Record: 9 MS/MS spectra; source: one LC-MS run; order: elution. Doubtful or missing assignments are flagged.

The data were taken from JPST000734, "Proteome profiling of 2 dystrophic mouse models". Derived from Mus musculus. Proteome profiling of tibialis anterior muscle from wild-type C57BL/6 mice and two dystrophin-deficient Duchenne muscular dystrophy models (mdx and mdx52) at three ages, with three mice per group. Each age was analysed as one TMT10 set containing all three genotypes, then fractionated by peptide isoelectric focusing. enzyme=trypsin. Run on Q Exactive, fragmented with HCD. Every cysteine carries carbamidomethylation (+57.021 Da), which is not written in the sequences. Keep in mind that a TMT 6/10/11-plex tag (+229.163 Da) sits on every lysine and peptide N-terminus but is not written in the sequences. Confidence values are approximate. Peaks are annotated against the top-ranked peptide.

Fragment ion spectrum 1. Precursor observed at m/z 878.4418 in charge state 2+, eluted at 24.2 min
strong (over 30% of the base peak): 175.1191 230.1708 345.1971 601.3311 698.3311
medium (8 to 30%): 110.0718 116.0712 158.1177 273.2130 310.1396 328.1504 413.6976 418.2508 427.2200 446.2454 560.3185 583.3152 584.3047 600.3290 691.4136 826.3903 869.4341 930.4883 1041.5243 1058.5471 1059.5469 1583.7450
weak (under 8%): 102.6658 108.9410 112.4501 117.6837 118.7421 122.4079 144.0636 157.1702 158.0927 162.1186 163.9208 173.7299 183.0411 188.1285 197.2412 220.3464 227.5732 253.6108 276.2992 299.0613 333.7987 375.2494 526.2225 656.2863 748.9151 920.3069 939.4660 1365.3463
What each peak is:
y1 +R	175.1191
y5	601.3311
y8 +LSE	930.4883
y9 +Q	1058.5471
b1 +D	345.1971
b2 +T	446.2454
b4 +HD	698.3311
b5 +Q	826.3903
b6 +L	939.4660
y1-NH3	158.0927
y5-NH3	584.3047
y9-NH3	1041.5243
a2	418.2508
parent-H2O²⁺	869.4341
internal PSE(me)-H2O	310.1396
internal PSE(me)	328.1504
internal LSEP	427.2200
H immonium	110.0718
cleaved tag	230.1708
Proposed peptides:
1. DTHDQLSEPSE(me)VR	fairly high
Order not fixed by the main ion series: H3-D4, S7-E8, P9-V12

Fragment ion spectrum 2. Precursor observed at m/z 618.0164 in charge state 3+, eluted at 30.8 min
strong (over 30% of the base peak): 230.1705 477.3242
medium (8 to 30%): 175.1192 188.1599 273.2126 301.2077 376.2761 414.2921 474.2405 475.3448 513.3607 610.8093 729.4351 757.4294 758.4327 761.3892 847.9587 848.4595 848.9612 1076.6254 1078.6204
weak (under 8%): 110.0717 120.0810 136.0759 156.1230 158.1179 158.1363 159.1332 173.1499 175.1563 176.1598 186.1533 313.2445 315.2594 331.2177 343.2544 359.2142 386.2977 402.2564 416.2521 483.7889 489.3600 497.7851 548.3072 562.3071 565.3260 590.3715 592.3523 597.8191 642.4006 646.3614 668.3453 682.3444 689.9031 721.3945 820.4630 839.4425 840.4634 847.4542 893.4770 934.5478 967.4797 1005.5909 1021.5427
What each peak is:
y1 +K	376.2761
y2 +I	489.3600
y4 +E(-h2o)E	729.4351
y6 +YE	1021.5427
y7²⁺ +K	689.9031
b1 +E	359.2142
b2 +D	474.2405
b3²⁺ +K	416.2521
b4²⁺ +Y	497.7851
b5²⁺ +E	562.3071
b7²⁺ +E(-h2o)E	682.3444
y5-H2O	840.4634
a1	331.2177
Y immonium	136.0759
cleaved tag	230.1705
Proposed peptides:
1. EDKYEE(-h2o)EIK	low
2. EDKYEEE(-h2o)IK	low
The site of the modification is ambiguous.

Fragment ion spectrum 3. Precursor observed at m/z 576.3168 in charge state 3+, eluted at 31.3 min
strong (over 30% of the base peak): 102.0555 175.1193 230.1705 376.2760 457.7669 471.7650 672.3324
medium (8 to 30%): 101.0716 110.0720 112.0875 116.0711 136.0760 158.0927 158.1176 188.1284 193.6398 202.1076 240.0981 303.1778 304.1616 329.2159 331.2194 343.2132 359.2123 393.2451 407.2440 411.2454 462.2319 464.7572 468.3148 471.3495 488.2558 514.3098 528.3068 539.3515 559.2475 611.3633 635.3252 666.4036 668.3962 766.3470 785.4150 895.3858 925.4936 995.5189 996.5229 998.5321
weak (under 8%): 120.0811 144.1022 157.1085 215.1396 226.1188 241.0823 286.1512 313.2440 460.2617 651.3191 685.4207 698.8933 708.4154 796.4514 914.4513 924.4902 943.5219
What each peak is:
y1 +R	175.1193
y2 +E	304.1616
y4 +AS	462.2319
y5 +D(-h2o)	559.2475
y6 +L	672.3324
y7 +L	785.4150
y8 +E	914.4513
b1²⁺ +R	193.6398
b4 +VAE	685.4207
b4²⁺	343.2132
b5²⁺ +Q	407.2440
b6²⁺ +E	471.7650
b7²⁺ +L	528.3068
y1-H2O	157.1085
y1-NH3	158.0927
y2-H2O	286.1512
b2-NH3	468.3148
b3-NH3	539.3515
b4-NH3	668.3962
b5-NH3	796.4514
b6-NH3	925.4936
Q immonium	101.0716
E immonium	102.0555
R-NH3 immonium	112.0875
cleaved tag	230.1705
Proposed peptides:
1. RVAEQELLD(-h2o)ASER	fairly high
Order not fixed by the main ion series: V2-E4, A10-S11

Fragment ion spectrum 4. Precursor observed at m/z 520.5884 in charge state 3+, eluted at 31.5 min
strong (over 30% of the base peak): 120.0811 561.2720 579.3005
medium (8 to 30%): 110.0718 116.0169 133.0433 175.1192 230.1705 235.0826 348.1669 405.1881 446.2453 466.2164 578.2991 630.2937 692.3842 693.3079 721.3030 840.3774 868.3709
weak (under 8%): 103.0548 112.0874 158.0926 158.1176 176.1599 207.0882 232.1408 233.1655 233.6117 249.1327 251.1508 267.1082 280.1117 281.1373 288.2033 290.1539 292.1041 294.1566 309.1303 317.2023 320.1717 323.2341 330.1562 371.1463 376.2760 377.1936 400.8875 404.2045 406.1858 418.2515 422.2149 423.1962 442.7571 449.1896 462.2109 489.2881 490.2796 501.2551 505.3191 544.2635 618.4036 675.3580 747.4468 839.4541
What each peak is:
y1 +R	175.1192
y2 +G	232.1408
y4 +D(-h2o)H	466.2164
y4²⁺	233.6117
y5 +L	579.3005
y5²⁺	290.1539
y6 +I	692.3842
y7 +F	839.4541
b1 +S	317.2023
b2 +E	446.2453
b3 +D	561.2720
b4 +C	721.3030
b5 +F	868.3709
y1-NH3	158.0926
y4-NH3	449.1896
y6-NH3	675.3580
a2	418.2515
a4	693.3079
a5	840.3774
internal D(-h2o)H-CO	207.0882
internal D(-h2o)H	235.0826
internal D(-h2o)HG	292.1041
internal LD(-h2o)H	348.1669
internal LD(-h2o)HG	405.1881
H immonium	110.0718
R-NH3 immonium	112.0874
F immonium	120.0811
C(cam) immonium	133.0433
cleaved tag	230.1705
Proposed peptides:
1. SEDCFILD(-h2o)HGR	fairly high
Order not fixed by the main ion series: D8-H9

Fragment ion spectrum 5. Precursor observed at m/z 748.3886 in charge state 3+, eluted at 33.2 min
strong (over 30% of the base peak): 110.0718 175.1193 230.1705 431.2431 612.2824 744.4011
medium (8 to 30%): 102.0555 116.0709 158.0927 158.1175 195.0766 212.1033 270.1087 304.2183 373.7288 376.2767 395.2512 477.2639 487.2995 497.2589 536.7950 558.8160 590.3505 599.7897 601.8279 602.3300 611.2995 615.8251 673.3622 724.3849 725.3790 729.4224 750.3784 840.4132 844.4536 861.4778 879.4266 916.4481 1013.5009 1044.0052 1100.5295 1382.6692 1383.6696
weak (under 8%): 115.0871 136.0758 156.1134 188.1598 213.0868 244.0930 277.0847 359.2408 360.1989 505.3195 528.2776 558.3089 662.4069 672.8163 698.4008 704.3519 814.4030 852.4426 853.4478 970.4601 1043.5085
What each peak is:
y1 +R	175.1193
y3 +AI	359.2408
y4 +Q	487.2995
y6 +GE	673.3622
y7 +A	744.4011
y9 +GD	916.4481
y10 +P	1013.5009
y11 +S	1100.5295
y14 +PNA	1382.6692
b2 +GW(kyn)	477.2639
b3 +L	590.3505
b4²⁺ +R	373.7288
b5 +D	861.4778
b5²⁺	431.2431
b7²⁺ +PN	536.7950
b9²⁺ +AS	615.8251
b12²⁺ +PGD	750.3784
b14²⁺ +AG	814.4030
y1-NH3	158.0927
y18-NH3²⁺	970.4601
b4-NH3	729.4224
b5-NH3	844.4536
b7-NH3²⁺	528.2776
internal PN	212.1033
internal DP	213.0868
internal GDA	244.0930
internal PGD	270.1087
E immonium	102.0555
cleaved tag	230.1705
y14 13C	1383.6696
Proposed peptides:
1. GW(kyn)LRDPNASPGDAGEQAIR	fairly high
Order not fixed by the main ion series: G1-W2, P6-N7, G11-D12, A17-I18

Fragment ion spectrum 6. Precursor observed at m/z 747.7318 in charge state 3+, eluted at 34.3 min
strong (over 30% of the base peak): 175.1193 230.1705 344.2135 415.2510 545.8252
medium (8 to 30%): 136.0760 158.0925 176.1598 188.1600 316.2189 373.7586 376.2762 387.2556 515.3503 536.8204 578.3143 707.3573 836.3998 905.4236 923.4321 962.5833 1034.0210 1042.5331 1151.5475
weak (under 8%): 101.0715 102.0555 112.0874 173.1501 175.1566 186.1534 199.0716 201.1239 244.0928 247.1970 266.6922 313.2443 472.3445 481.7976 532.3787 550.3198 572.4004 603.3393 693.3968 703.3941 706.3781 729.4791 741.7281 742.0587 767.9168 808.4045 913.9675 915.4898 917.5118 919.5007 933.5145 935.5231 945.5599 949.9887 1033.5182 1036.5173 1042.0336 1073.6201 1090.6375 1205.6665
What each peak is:
y1 +R	175.1193
y2 +K	532.3787
y2²⁺	266.6922
y4²⁺ +TL	373.7586
y6 +SE	962.5833
y6²⁺	481.7976
y7 +Q	1090.6375
y7²⁺	545.8252
y8 +D	1205.6665
y8²⁺	603.3393
y10²⁺ +SL	703.3941
y11²⁺ +E	767.9168
y13²⁺ +YE	913.9675
b1 +N	344.2135
b2 +A	415.2510
b3 +Y	578.3143
b4 +E	707.3573
b5 +E	836.3998
b6 +S	923.4321
b7 +L	1036.5173
b8 +D	1151.5475
y1-NH3	158.0925
y2-NH3	515.3503
y4-NH3	729.4791
y6-NH3	945.5599
y7-NH3	1073.6201
y7-H2O²⁺	536.8204
b6-H2O	905.4236
a1	316.2189
a2	387.2556
a3	550.3198
a5	808.4045
parent-H2O³⁺	741.7281
parent-NH3³⁺	742.0587
internal SL	201.1239
internal DQ	244.0928
internal TLK	572.4004
Q immonium	101.0715
E immonium	102.0555
R-NH3 immonium	112.0874
Y immonium	136.0760
cleaved tag	230.1705
Proposed peptides:
1. NAYEESLDQSETLKR	medium

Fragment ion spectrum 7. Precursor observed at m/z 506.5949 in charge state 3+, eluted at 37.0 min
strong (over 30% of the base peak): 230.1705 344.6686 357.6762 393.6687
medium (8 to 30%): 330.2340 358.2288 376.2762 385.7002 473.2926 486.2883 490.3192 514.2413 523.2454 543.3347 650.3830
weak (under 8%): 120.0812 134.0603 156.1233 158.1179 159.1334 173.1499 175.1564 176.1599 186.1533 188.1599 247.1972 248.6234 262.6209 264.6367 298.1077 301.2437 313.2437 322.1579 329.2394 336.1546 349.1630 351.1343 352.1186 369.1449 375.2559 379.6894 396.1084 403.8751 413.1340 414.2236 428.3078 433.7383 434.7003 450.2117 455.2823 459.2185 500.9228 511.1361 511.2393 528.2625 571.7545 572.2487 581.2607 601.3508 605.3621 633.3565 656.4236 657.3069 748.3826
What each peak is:
y1 +K	376.2762
y2 +N	490.3192
y3 +E(ca)	657.3069
y4²⁺ +L	385.7002
b1 +Q	358.2288
b2 +Q	486.2883
b3 +F	633.3565
b4 +D	748.3826
y2-NH3	473.2926
y5-NH3²⁺	434.7003
a1	330.2340
a3	605.3621
parent-NH3³⁺	500.9228
internal DLE(ca)	396.1084
F immonium	120.0812
cleaved tag	230.1705
Proposed peptides:
1. QQFDLENK, carrying a calcium ion in place of two protons (+37.947 Da) at an undetermined site	fairly high

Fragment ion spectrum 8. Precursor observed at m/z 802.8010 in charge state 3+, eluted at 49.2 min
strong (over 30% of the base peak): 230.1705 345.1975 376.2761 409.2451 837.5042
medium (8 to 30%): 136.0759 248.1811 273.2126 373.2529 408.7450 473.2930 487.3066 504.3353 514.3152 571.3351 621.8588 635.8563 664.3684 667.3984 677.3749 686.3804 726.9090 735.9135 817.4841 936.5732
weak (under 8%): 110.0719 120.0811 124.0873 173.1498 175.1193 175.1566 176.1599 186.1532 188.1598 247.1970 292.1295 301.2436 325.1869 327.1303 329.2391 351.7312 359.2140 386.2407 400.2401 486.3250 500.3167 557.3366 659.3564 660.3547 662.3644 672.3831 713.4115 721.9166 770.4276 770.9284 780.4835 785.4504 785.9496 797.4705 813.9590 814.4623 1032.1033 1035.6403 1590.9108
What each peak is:
y1 +K	376.2761
y2 +Q	504.3353
y3 +Y	667.3984
y4 +L	780.4835
y5 +G	837.5042
y6 +V	936.5732
y7 +V	1035.6403
b1 +N(deam)	345.1975
b2²⁺ +K	351.7312
b3 +D	817.4841
b3²⁺	409.2451
b5²⁺ +PL	514.3152
b6²⁺ +N	571.3351
b7²⁺ +E	635.8563
b8²⁺ +T	686.3804
b9²⁺ +V	735.9135
b10²⁺ +V	785.4504
b11²⁺ +G	813.9590
y2-H2O	486.3250
y2-NH3	487.3066
b3-H2O²⁺	400.2401
b8-H2O²⁺	677.3749
b9-H2O²⁺	726.9090
internal YQ	292.1295
internal PLN	325.1869
internal KD	473.2930
Y immonium	136.0759
cleaved tag	230.1705
b10²⁺ 13C	785.9496
b11²⁺ 13C	814.4623
Proposed peptides:
1. N(deam)KDPLNETVVGLYQK	high
Order not fixed by the main ion series: P4-L5

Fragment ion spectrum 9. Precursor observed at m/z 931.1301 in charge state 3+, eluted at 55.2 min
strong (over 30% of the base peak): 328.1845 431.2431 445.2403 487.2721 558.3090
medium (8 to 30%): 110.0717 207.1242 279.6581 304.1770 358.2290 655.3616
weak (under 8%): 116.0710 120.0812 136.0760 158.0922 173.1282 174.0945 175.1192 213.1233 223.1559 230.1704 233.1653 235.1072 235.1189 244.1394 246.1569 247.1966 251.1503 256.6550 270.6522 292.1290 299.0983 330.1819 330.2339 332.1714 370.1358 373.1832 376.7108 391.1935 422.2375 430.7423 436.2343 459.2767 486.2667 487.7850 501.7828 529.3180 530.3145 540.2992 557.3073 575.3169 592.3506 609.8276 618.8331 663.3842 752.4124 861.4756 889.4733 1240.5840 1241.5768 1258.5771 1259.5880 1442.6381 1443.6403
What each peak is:
y1 +R	175.1192
y3 +TD	391.1935
y12	1442.6381
b1 +Q	358.2290
b2 +E	487.2721
b3 +A	558.3090
b4 +P	655.3616
b5 +P	752.4124
b6 +H	889.4733
b6²⁺	445.2403
b7²⁺ +I	501.7828
b8²⁺ +F	575.3169
b9²⁺ +S	618.8331
y1-NH3	158.0922
y3-H2O	373.1832
y4-H2O	486.2667
y10-H2O	1240.5840
b3-H2O	540.2992
b6-H2O²⁺	436.2343
b9-H2O²⁺	609.8276
a1	330.2339
a2	459.2767
a3	530.3145
a6	861.4756
internal PH-CO	207.1242
internal HI-CO	223.1559
internal FS	235.1072
internal PH	235.1189
internal HI	251.1503
internal YQ	292.1290
internal SD(-h2o)N	299.0983
internal PPH	332.1714
internal SD(-h2o)NA	370.1358
H immonium	110.0717
F immonium	120.0812
Y immonium	136.0760
cleaved tag	230.1704
y10-H2O 13C	1241.5768
y12 13C	1443.6403
Proposed peptides:
1. QEAPPHIFSISD(-h2o)NAYQFMLTDR	low
2. QEAPPHIFSISDNAYQFMLTD(-h2o)R	very low
3. QEAPPHIFSIS(-h2o)DNAYQFMLTDR	very low
The site of the modification is ambiguous.